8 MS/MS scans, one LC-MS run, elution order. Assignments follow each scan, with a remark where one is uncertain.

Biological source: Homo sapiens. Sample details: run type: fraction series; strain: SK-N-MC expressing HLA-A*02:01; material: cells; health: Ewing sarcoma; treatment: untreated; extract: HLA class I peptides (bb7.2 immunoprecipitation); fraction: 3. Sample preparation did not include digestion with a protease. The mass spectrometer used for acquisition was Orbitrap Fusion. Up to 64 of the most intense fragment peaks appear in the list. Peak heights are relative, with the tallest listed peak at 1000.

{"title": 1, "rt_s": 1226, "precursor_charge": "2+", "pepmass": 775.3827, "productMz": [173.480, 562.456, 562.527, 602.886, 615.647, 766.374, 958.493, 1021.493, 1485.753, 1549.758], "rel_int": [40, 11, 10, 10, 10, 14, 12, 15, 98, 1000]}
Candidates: no reliable match

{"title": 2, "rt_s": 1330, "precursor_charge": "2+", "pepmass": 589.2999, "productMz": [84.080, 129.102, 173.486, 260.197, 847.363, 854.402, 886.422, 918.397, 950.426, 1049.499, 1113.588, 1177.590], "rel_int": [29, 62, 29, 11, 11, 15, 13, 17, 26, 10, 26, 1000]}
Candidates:
* KVNEDM[Oxidation]NAKL (0.90)
PTMs: oxidation on M6 | Cleavages seen: 4 of 9 | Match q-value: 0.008 | From protein: Kinesin-like protein KIF14 (KIF14, Q15058) | Protein's organism: Homo sapiens
Assignments:
260.197	y2
950.426	y8
1049.499	y9
847.363	b7
918.397	b8
886.422	y8-CH4SO
854.402	b8-CH4SO
1177.590	precursor
84.080	immonium K-NH3

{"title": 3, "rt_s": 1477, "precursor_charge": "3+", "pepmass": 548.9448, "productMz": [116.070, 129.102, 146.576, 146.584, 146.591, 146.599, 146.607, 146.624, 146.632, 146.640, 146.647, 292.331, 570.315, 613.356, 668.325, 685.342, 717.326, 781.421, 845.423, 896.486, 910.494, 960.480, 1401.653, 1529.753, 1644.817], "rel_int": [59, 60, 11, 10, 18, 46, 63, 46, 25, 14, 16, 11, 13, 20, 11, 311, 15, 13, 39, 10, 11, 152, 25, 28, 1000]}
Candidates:
* RHLYDPKM[Oxidation]QTDKP (0.90)
PTMs: oxidation on M8 | Cleavages seen: 5 of 12 | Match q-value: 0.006 | From protein: Calponin-3 (CNN3, Q15417) | Protein's organism: Homo sapiens
Assignments:
116.070	y1
960.480	y8
570.315	b4
685.342	b5
910.494	b7
1401.653	b11
1529.753	b12
717.326	y6-H2O
845.423	y7-H2O
896.486	y8-CH4SO
1644.817	precursor

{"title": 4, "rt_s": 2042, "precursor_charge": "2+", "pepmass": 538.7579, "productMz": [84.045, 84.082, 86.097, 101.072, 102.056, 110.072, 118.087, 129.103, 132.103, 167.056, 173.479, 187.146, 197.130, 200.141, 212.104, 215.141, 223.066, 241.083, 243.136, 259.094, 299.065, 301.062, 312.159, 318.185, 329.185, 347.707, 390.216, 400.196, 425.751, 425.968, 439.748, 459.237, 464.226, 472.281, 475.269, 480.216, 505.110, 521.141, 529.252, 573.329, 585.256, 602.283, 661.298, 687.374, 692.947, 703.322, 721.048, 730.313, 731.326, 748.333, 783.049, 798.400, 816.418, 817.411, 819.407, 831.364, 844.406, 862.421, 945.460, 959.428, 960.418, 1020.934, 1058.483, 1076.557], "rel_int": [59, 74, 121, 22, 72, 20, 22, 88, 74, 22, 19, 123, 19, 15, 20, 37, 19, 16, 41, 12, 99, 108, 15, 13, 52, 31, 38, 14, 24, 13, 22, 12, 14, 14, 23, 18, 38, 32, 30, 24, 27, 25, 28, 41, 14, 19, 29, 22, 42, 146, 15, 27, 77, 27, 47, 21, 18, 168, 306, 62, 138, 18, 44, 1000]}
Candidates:
* TQVSGEELDV (0.90)
PTMs: none | Cleavages seen: 6 of 9 | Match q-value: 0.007 | From protein: Ankyrin repeat and SAM domain-containing protein 3 (ANKS3, Q6ZW76) | Protein's organism: Homo sapiens
Assignments:
118.087	y1
661.298	y6
748.333	y7
329.185	b3
602.283	b6
731.326	b7
844.406	b8
959.428	b9
730.313	y7-H2O
212.104	b2-H2O
312.159	b3-NH3
585.256	b6-NH3
816.418	a8
84.045	immonium E-H2O
86.097	immonium L/I
101.072	immonium Q
102.056	immonium E

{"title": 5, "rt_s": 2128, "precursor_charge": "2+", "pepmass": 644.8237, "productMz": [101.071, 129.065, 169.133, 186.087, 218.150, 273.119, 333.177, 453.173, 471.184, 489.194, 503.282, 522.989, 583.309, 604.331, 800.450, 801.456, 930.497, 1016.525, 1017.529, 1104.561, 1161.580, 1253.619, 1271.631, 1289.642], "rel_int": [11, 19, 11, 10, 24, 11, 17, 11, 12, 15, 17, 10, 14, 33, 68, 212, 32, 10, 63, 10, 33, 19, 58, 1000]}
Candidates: unknown

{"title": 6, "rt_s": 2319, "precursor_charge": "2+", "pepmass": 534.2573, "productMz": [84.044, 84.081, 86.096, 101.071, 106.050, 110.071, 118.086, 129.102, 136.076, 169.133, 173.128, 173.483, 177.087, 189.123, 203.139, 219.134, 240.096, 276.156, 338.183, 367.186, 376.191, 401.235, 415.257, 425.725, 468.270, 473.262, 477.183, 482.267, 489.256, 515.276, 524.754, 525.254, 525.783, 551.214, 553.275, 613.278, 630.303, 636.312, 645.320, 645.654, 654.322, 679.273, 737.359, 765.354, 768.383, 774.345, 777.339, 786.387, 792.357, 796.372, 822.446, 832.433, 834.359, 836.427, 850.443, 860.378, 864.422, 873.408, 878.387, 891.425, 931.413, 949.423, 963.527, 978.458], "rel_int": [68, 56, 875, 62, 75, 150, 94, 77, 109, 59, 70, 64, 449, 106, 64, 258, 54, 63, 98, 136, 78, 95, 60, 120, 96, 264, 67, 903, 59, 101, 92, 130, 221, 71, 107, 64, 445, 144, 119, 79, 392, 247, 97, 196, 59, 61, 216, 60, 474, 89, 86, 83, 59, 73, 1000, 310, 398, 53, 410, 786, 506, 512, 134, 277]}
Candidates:
* ASM[Oxidation]SSAQIVSA (0.85)
* something unlisted (0.15)
PTMs: oxidation on M3 | Cleavages seen: 5 of 10 | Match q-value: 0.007 | From protein: Transcriptional enhancer factor TEF-5 (TEAD3, Q99594) | Protein's organism: Homo sapiens
Assignments:
177.087	y2
276.156	y3
551.214	b6
679.273	b7
792.357	b8
891.425	b9
978.458	b10
774.345	b8-H2O
873.408	b9-H2O
525.254	precursor-H2O^2+
84.044	immonium Q-NH3
86.096	immonium L/I
101.071	immonium Q

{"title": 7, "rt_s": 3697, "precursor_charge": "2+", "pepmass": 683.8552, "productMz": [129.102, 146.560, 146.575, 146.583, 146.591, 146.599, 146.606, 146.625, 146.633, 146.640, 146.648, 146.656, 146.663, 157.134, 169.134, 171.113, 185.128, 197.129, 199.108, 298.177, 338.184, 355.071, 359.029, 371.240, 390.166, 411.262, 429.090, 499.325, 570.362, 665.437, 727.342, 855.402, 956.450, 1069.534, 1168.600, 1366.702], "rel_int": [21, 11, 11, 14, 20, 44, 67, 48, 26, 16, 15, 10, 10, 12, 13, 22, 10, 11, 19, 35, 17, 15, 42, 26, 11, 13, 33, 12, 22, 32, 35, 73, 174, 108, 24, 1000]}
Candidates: unknown

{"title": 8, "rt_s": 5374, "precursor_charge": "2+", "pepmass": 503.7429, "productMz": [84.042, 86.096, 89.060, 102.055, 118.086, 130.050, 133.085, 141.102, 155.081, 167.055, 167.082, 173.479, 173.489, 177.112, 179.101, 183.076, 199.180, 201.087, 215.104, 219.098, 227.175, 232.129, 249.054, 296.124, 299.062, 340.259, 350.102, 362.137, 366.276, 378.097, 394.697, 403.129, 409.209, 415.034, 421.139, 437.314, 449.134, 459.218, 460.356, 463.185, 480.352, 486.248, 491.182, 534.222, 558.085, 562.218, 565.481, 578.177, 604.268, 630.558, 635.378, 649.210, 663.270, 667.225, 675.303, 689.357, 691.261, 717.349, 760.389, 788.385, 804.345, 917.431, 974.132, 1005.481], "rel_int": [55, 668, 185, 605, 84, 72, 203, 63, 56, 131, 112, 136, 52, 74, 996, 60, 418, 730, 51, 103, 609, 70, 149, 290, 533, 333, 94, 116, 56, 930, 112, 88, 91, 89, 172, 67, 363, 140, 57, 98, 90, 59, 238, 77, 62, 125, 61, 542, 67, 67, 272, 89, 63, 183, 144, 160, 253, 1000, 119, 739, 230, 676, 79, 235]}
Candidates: unassigned